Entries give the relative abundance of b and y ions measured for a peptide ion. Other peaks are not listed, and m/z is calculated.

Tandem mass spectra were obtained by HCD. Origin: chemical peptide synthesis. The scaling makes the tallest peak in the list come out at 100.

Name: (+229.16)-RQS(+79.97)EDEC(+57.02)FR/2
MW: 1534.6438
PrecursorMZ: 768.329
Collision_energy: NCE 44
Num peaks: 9
175.119 89 y1
322.187 16 y2
386.271 51 b1
463.203 8 b5++
482.218 44 y3
514.330 12 b2
611.261 100 y4
726.288 21 y5
855.330 7 y6

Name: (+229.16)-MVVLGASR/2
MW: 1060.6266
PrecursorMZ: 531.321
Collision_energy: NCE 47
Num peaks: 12
175.119 85 y1
262.151 9 y2
361.211 87 b1
390.210 18 y4
460.279 100 b2
503.294 18 y5
559.348 78 b3
602.362 12 y6
672.432 18 b4
701.430 14 y7
729.453 30 b5
800.490 3 b6

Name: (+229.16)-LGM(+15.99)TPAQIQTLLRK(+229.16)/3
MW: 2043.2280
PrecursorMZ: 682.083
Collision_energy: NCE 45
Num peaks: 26
343.254 41 b1
376.276 76 y1
379.776 5 y4++
400.276 32 b2
430.300 7 y5++
494.329 3 y6++
532.377 6 y2
547.311 9 b3
550.871 5 y7++
614.901 7 y8++
645.461 6 y3
648.359 15 b4
650.419 10 y9++
698.945 100 y10++
749.469 10 y11++
758.545 6 y4
816.449 5 b6
859.593 17 y5
944.507 6 b7
987.651 28 y6
1100.735 20 y7
1228.794 12 y8
1299.831 12 y9
1396.884 37 y10
1497.931 3 y11
1668.967 8 b13

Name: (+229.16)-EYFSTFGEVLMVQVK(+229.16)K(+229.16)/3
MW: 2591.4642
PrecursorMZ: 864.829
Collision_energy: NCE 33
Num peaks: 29
359.213 69 b1
367.270 7 y2++
376.276 84 y1
416.805 29 y3++
480.834 62 y4++
522.276 44 b2
530.368 58 y5++
595.888 50 y6++
652.430 45 y7++
669.345 47 b3
733.534 79 y2
756.377 29 b4
766.486 10 y9++
794.997 43 y10++
857.424 52 b5
868.531 30 y11++
919.055 29 y12++
960.661 100 y4
962.571 36 y13++
1004.493 29 b6
1036.105 28 y14++
1059.729 50 y5
1061.514 16 b7
1109.105 25 b15++
1117.637 70 y15++
1190.770 26 y6
1289.625 40 b9
1303.854 19 y7
1402.709 17 b10

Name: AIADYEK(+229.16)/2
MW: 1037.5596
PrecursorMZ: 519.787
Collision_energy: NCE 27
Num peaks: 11
185.128 83 b2
256.166 20 b3
371.193 24 b4
376.276 62 y1
427.727 20 y5++
484.269 4 y6++
505.318 81 y2
534.256 7 b5
668.382 62 y3
783.409 62 y4
854.446 100 y5

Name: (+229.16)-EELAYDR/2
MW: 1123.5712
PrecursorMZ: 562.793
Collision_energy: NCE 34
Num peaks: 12
175.119 100 y1
290.146 3 y2
359.213 12 b1
453.209 2 y3
488.255 19 b2
524.246 4 y4
601.339 16 b3
637.330 7 y5
672.377 22 b4
766.373 5 y6
835.440 5 b5
950.467 19 b6

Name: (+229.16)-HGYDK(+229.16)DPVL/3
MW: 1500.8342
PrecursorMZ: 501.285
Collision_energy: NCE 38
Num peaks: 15
132.102 3 y1
184.118 5 b1++
212.629 3 b2++
231.170 2 y2
294.161 2 b3++
328.223 3 y3
351.674 14 b4++
367.229 8 b1
424.251 9 b2
530.303 9 b5++
587.314 10 b3
587.816 100 b6++
636.343 7 b7++
685.877 2 b8++
702.341 5 b4

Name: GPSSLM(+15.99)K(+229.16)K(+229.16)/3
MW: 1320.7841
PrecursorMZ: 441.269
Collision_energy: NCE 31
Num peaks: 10
155.081 31 b2
242.114 11 b3
329.146 2 b4
367.270 33 y2++
376.276 37 y1
440.788 59 y3++
442.230 78 b5
497.330 32 y4++
540.846 64 y5++
584.362 100 y6++

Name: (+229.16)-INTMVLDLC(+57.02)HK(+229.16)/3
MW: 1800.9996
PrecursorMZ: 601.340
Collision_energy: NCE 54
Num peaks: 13
257.171 22 y2++
337.186 3 y3++
343.254 53 b1
376.276 86 y1
457.297 80 b2
513.335 26 y2
558.345 100 b3
673.365 6 y3
689.385 42 b4
786.449 1 y4
788.454 11 b5
901.538 1 b6
1016.565 4 b7

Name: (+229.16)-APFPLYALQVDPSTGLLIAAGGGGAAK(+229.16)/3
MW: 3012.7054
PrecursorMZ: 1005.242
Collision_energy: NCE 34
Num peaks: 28
301.207 14 b1
376.276 44 y1
398.260 1 b2
447.313 37 y2
518.350 14 y3
545.328 32 b3
575.371 24 y4
632.393 26 y5
689.414 42 y6
746.436 100 y7
755.465 43 b5
785.462 4 y16++
817.473 65 y8
888.510 69 y9
918.529 32 b6
989.566 53 b7
1001.594 33 y10
1102.650 39 b8
1114.678 15 y11
1230.708 39 b9
1284.784 6 y13
1329.777 43 b10
1385.831 2 y14
1444.804 93 b11
1472.863 3 y15
1569.916 10 y16
1628.889 2 b13
1684.943 5 y17

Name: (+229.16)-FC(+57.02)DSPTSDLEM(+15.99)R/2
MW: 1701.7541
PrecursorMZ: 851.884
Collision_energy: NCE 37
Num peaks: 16
175.119 29 y1
322.154 7 y2
377.239 26 b1
451.197 1 y3
537.269 12 b2
564.281 7 y4
652.296 100 b3
739.328 41 b4
836.381 2 b5
937.429 8 b6
964.440 1 y8
1024.461 5 b7
1051.472 3 y9
1139.488 59 b8
1252.572 9 b9
1381.614 12 b10

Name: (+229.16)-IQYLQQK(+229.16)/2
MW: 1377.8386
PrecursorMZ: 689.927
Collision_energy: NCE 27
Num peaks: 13
343.254 100 b1
376.276 42 y1
471.313 52 b2
504.334 31 y2
518.803 4 y6++
632.393 36 y3
634.376 29 b3
745.477 25 y4
747.460 24 b4
875.519 12 b5
908.540 18 y5
1003.577 9 b6
1036.599 35 y6

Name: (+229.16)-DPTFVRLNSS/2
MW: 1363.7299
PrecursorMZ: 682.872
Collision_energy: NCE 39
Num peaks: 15
106.050 2 y1
193.082 7 y2
345.197 100 b1
442.250 1 b2
473.271 7 b6++
543.298 10 b3
576.310 2 y5
586.835 3 b8++
630.351 4 b9++
675.378 2 y6
690.366 18 b4
789.434 5 b5
822.447 2 y7
923.495 2 y8
1020.547 50 y9

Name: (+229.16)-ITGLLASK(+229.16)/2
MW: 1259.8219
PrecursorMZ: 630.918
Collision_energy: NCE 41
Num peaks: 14
343.254 89 b1
376.276 54 y1
444.302 37 b2
463.308 74 y2
501.323 82 b3
534.345 77 y3
614.407 100 b4
647.429 50 y4
727.492 60 b5
760.513 12 y5
798.529 33 b6
817.534 29 y6
885.561 9 b7
918.582 54 y7